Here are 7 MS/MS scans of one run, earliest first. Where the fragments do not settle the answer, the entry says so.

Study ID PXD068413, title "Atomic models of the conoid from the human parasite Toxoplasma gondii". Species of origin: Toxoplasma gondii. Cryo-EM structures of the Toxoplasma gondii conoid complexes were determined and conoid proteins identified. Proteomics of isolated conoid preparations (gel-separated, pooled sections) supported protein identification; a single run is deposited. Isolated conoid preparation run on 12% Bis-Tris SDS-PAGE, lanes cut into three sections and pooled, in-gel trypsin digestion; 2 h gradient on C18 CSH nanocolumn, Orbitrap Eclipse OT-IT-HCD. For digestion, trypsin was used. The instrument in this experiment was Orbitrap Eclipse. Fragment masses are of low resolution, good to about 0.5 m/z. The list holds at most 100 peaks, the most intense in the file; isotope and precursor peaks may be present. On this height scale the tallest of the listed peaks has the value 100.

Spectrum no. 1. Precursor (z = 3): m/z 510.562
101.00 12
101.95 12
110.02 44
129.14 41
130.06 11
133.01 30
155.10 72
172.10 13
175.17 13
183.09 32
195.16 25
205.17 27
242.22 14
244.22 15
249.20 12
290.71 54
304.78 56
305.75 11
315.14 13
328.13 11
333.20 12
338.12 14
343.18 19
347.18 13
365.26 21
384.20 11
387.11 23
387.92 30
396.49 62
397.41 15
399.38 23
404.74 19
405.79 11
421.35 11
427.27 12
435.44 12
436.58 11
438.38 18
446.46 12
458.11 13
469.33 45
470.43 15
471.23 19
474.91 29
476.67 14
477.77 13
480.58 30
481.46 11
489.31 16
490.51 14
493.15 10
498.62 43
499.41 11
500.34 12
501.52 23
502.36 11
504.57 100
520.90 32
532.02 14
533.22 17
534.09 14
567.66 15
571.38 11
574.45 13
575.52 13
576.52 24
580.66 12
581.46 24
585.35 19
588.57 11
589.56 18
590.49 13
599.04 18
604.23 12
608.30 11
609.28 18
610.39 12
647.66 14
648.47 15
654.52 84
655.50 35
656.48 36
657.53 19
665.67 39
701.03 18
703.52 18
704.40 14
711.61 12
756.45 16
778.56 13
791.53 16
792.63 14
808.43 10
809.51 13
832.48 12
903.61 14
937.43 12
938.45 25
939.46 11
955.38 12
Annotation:
m/z 110.02: imm. H
m/z 172.10: a2
m/z 183.09: b2-NH3
m/z 205.17: y2
m/z 333.20: y3
m/z 469.33: b8-H2O^2
m/z 480.58: b12^3
m/z 489.31: b4
m/z 504.57: prec-H2O^3
m/z 520.90: y9^2
m/z 574.45: y5
m/z 585.35: y10^2
m/z 599.04: b10^2
m/z 665.67: y11^2
m/z 701.03: y12^2
m/z 832.48: y7
m/z 955.38: b8
Top hit: QAC[Carbamidomethyl]EHAEEKLQDA as its M+1 isotope
Posterior probability: 99%
Competing matches: none in contention
PTMs: carbamidomethylation on C3
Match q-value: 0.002
Protein match: Microneme protein MIC11 (MIC11, A0A125YJF8)
Species: Toxoplasma gondii
Residues whose order the peaks leave open: H5-A6, K9-L10

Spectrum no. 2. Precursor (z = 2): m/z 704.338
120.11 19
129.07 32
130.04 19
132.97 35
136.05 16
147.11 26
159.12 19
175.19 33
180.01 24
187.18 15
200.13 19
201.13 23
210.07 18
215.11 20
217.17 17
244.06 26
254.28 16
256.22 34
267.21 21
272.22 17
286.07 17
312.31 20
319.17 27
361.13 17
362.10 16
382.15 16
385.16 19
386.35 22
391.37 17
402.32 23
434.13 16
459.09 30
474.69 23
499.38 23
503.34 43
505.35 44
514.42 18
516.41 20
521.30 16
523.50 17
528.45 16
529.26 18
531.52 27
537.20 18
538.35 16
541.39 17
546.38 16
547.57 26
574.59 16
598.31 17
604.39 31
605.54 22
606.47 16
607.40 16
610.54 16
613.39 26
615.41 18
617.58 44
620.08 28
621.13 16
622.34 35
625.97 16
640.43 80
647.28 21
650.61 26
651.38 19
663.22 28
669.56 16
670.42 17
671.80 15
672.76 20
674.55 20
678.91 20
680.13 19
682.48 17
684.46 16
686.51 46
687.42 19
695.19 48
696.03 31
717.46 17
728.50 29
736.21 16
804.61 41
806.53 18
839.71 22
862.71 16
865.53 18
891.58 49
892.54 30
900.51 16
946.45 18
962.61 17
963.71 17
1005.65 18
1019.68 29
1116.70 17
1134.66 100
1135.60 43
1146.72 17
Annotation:
m/z 147.11: a2
m/z 175.19: y1 or b2
m/z 256.22: b3-H2O
m/z 319.17: y3
m/z 499.38: b6-H2O
m/z 505.35: y5
m/z 604.39: y6 or b7
m/z 617.58: y13^2
m/z 695.19: prec-H2O^2
m/z 717.46: y7
m/z 804.61: y8
m/z 891.58: y9
m/z 892.54: y9+i
m/z 962.61: y10
m/z 1019.68: y11
m/z 1134.66: y12
m/z 1135.60: y12+i
m/z 1146.72: b13
Top hit: SSVN[Deamidated]GASSLVADGSR
Posterior probability: 98%
Competing matches: none in contention
PTMs: deamidation on N4
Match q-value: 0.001
Protein match: Leucine rich repeat protein (TGME49_313370, A0A125YQX7)
Species: Toxoplasma gondii
Residues whose order the peaks leave open: L9-V10, A11-D12, S14-R15

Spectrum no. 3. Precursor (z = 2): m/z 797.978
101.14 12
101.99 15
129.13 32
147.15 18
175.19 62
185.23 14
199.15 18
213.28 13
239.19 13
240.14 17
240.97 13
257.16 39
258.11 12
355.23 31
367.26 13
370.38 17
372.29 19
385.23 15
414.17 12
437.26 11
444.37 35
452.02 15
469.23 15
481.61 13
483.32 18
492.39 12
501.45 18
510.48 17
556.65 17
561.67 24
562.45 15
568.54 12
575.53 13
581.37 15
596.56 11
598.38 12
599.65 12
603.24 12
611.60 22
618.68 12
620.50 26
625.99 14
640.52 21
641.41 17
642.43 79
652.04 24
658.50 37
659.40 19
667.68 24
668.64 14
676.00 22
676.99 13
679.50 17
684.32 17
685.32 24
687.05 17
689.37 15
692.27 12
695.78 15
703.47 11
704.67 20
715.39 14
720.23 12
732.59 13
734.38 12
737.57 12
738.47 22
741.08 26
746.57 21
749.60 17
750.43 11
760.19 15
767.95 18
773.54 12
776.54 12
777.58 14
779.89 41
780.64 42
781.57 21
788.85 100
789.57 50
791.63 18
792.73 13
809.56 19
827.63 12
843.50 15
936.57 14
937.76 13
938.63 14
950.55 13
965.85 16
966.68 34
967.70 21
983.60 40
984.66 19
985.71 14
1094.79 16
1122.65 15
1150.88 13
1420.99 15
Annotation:
m/z 175.19: y1
m/z 199.15: a2
m/z 355.23: b3
m/z 444.37: y3
m/z 483.32: b4
m/z 492.39: y8^2
m/z 620.50: y10^2
m/z 658.50: y5
m/z 659.40: y5+i
m/z 741.08: y12^2
m/z 773.54: y6
m/z 788.85: prec-H2O^2
m/z 936.57: b8
m/z 983.60: y8
m/z 984.66: y8+i
Top hit: LIQQKPLDVDLRR as its M+1 isotope
Posterior probability: 99%
Competing matches: none in contention
PTMs: none
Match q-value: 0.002
Protein match: Transmembrane protein (TGME49_312150, A0A125YW17)
Species: Toxoplasma gondii
Residues whose order the peaks leave open: I2-Q3, P6-L7, V9-D10, L11-R12

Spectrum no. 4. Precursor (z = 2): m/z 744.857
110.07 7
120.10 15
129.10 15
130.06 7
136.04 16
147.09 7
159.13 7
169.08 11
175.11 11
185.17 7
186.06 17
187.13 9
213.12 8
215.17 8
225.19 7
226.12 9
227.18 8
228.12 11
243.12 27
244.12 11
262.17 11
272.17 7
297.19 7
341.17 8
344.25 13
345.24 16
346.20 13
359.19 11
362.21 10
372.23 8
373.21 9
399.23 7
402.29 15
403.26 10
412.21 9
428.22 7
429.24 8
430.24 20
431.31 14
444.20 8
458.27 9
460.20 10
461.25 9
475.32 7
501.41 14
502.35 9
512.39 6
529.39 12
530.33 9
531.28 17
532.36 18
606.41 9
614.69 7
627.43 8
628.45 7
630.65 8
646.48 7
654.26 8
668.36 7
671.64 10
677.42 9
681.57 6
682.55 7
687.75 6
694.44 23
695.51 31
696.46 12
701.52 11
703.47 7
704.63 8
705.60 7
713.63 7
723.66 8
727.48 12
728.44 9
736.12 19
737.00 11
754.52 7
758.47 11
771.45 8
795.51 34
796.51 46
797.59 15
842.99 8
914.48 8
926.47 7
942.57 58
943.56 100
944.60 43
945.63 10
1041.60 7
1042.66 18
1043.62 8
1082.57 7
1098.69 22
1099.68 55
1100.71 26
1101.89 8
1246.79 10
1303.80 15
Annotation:
m/z 120.10: imm. F
m/z 136.04: imm. Y
m/z 169.08: b2-NH3
m/z 175.11: y1
m/z 186.06: b2
m/z 215.17: a3
m/z 225.19: b3-H2O
m/z 226.12: b3-NH3
m/z 243.12: b3
m/z 272.17: y2-NH3
m/z 362.21: a4
m/z 372.23: b4-H2O
m/z 373.21: b4-NH3
m/z 429.24: b5-H2O
m/z 430.24: b5-NH3
m/z 460.20: y4
m/z 529.39: b6-NH3
m/z 531.28: y5
m/z 677.42: y6-NH3
m/z 694.44: y6
m/z 795.51: y7
m/z 942.57: y8
m/z 1041.60: y9
m/z 1098.69: y10
Top hit: ANGFGVFTYANGNR as its M+1 isotope
Posterior probability: 90%
Competing matches: ANGFGVFTYAN[Deamidated]GNR - 10%
Either deamidation, or the instrument picked a heavier isotope.
PTMs: none
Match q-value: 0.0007
Protein match: Membrane occupation and recognition nexus protein MORN1 (MORN1, A0A125YJY8)
Species: Toxoplasma gondii
Residues whose order the peaks leave open: A1-N2, N11-N13

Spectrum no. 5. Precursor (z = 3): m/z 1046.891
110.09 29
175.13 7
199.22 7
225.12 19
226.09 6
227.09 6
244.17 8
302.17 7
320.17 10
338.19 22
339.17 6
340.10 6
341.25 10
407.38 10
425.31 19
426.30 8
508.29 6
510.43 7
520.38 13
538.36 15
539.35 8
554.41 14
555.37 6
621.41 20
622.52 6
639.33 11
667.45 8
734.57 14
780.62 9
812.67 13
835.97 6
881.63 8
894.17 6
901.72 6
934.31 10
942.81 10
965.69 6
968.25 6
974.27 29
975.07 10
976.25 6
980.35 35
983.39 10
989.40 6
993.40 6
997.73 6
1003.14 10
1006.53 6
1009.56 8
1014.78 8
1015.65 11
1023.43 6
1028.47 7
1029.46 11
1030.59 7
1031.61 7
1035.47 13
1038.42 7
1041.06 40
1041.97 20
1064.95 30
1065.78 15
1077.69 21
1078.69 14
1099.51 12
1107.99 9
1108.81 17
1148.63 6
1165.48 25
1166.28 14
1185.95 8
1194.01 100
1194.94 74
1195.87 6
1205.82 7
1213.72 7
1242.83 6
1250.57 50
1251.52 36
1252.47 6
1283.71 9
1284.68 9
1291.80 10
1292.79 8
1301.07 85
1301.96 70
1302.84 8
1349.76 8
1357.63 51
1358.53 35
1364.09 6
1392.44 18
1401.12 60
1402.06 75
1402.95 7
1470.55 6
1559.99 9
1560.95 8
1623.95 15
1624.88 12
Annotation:
m/z 110.09: imm. H
m/z 175.13: y1
m/z 320.17: b3-H2O or b6^2
m/z 338.19: b3
m/z 407.38: b4-H2O
m/z 425.31: b4
m/z 426.30: b4+i
m/z 510.43: a5
m/z 520.38: b5-H2O
m/z 538.36: b5
m/z 554.41: y5
m/z 555.37: y5+i
m/z 621.41: b6-H2O
m/z 622.52: b6-H2O+i
m/z 639.33: b6
m/z 667.45: y6
m/z 734.57: b7-H2O
m/z 780.62: y15^2
m/z 881.63: b26^3
m/z 942.81: y18^2
m/z 980.35: y28^3 or y9
m/z 1009.56: y29^3
m/z 1031.61: b20^2
m/z 1041.06: prec-H2O^3
m/z 1064.95: y20^2
m/z 1077.69: y10
m/z 1078.69: y10+i
m/z 1107.99: y21^2
m/z 1194.01: y23^2
m/z 1205.82: y11
m/z 1250.57: y24^2
m/z 1301.07: y25^2
m/z 1357.63: y26^2
m/z 1392.44: y27-H2O^2
m/z 1401.12: y27^2
m/z 1559.99: y15
m/z 1560.95: y15+i
Top hit: LSHSLTIGN[Deamidated]SPFRPAPVGTQPQNAIGPPQR
Posterior probability: 75%
Competing matches: LSHSLTIGNSPFRPAPVGTQ[Deamidated]PQNAIGPPQR - 10%; none of these - 15%
Protein match: Filamin/ABP280 repeat-containing protein (TGME49_271780, S8F1N8)
Species: Toxoplasma gondii

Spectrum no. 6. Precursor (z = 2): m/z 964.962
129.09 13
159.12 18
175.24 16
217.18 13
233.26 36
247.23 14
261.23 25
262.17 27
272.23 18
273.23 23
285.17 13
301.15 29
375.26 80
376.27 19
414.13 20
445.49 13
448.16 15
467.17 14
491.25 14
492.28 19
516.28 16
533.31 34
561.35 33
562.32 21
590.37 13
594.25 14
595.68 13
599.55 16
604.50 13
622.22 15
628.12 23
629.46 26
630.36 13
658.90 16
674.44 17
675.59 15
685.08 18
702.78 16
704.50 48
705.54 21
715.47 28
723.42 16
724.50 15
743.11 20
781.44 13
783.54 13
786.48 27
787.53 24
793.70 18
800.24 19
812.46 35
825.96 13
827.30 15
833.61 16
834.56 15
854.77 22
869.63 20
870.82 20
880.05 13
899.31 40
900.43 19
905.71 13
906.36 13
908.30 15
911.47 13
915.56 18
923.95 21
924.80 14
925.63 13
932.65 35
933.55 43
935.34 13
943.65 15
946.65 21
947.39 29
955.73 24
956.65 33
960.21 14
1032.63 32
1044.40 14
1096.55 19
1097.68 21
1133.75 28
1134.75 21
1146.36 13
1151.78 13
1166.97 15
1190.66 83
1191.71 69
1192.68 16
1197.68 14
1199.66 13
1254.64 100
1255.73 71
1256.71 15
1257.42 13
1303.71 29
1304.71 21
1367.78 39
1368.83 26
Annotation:
m/z 159.12: imm. W
m/z 175.24: y1
m/z 233.26: a2
m/z 261.23: b2
m/z 375.26: b3
m/z 376.27: b3+i
m/z 491.25: y4
m/z 561.35: b4
m/z 599.55: y10^2
m/z 674.44: b5
m/z 715.47: y6
m/z 786.48: y7
m/z 933.55: y8
m/z 955.73: prec-H2O^2
m/z 1096.55: y9
m/z 1197.68: y10
m/z 1254.64: y11
m/z 1255.73: y11+i
m/z 1367.78: y12
m/z 1368.83: y12+i
Top hit: IFNWLGTYM[Oxidation]ASHNTTR as its M+1 isotope
Posterior probability: 99%
Competing matches: none in contention
PTMs: oxidation on M9
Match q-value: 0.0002
Protein match: Cytochrome b (TGME49_255060, S8EMS9)
Species: Toxoplasma gondii
Residues whose order the peaks leave open: I1-F2, S11-H12, N13-T15

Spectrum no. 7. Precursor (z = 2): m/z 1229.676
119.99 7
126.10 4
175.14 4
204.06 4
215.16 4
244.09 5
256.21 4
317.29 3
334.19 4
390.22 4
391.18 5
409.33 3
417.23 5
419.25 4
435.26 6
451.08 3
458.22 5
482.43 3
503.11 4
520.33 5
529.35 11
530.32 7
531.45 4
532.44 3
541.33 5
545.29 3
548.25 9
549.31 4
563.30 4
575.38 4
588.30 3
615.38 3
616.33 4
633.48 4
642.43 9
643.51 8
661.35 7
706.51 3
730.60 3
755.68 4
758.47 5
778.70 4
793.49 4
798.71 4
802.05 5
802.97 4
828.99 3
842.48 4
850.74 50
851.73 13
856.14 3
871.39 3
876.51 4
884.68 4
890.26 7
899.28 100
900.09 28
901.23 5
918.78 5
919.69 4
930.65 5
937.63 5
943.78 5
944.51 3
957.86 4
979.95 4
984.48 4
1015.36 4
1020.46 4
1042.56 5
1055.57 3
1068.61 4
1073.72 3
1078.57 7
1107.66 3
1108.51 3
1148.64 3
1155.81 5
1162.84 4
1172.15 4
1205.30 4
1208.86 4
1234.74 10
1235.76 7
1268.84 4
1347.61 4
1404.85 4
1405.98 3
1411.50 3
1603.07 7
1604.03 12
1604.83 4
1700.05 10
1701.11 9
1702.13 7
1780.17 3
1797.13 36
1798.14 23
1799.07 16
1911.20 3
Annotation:
m/z 119.99: imm. F
m/z 175.14: y1
m/z 215.16: b2
m/z 244.09: a3
m/z 256.21: y2-H2O
m/z 391.18: a4
m/z 419.25: b4
m/z 520.33: a5
m/z 529.35: y5
m/z 548.25: b5
m/z 549.31: b5+i
m/z 633.48: a6
m/z 642.43: y6
m/z 661.35: b6
m/z 730.60: a7
m/z 755.68: y7
m/z 758.47: b7
m/z 802.05: y15^2
m/z 850.74: y16^2
m/z 899.28: y17^2
m/z 918.78: y8
m/z 919.69: y8+i
m/z 1234.74: y11
m/z 1235.76: y11+i
m/z 1404.85: y13
m/z 1405.98: y13+i
m/z 1603.07: y15
m/z 1700.05: y16
m/z 1701.11: y16+i
m/z 1797.13: y17
m/z 1798.14: y17+i
m/z 1911.20: b18-H2O
Top hit: LTGFELPPPTGISQTYILPTGVR as its M+1 isotope
Posterior probability: 99%
Competing matches: none in contention
PTMs: none
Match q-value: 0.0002
Protein match: ER membrane protein complex subunit 1 (TGME49_205740, S8F8Q7)
Species: Toxoplasma gondii
Residues whose order the peaks leave open: L1-T2, G3-F4, P9-T10, G11-I12, S13-T15, P19-V22